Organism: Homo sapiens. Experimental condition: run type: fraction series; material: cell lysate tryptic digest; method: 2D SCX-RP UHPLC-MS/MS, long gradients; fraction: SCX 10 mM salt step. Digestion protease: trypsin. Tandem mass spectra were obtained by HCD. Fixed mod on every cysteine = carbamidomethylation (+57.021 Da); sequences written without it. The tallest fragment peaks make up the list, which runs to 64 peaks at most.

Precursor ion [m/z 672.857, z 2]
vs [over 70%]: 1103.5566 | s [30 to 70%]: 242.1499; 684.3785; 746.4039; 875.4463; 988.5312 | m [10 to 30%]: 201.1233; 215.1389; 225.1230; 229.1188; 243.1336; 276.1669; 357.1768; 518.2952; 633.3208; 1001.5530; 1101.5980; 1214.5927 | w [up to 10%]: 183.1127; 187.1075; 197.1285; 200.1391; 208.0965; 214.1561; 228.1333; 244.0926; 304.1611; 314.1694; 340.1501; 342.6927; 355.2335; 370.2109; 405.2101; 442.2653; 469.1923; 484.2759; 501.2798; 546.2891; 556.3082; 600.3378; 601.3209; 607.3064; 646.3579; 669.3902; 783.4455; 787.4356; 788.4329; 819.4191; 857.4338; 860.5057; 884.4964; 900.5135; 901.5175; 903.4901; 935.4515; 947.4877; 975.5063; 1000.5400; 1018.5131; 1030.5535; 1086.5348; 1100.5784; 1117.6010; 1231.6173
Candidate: LQDLELDLETR
Estimated probability: 99%
Formula: C57H97N15O22
Backbone bonds with an ion: 9 of 10
Protein match: Centrosomal protein of 164 kDa (CEP164, Q9UPV0)
Order taken from the database: T10-R11
Annotated peaks: y2 at 276.1669, y3 at 405.2101, y4 at 518.2952, y5 at 633.3208, y6 at 746.4039, y7 at 875.4463, y8 at 988.5312, y9 at 1103.5566, y10 at 1231.6173, b2 at 242.1499, b3 at 357.1768, y7-H2O at 857.4338, y9-NH3 at 1086.5348, y10-NH3 at 1214.5927, y10-H2O++ at 607.3064, b2-NH3 at 225.1230, b3-NH3 at 340.1501, a2 at 214.1561, internal DL-CO at 201.1233, internal LE-CO at 215.1389, internal DL at 229.1188, internal LE at 243.1336, internal QD at 244.0926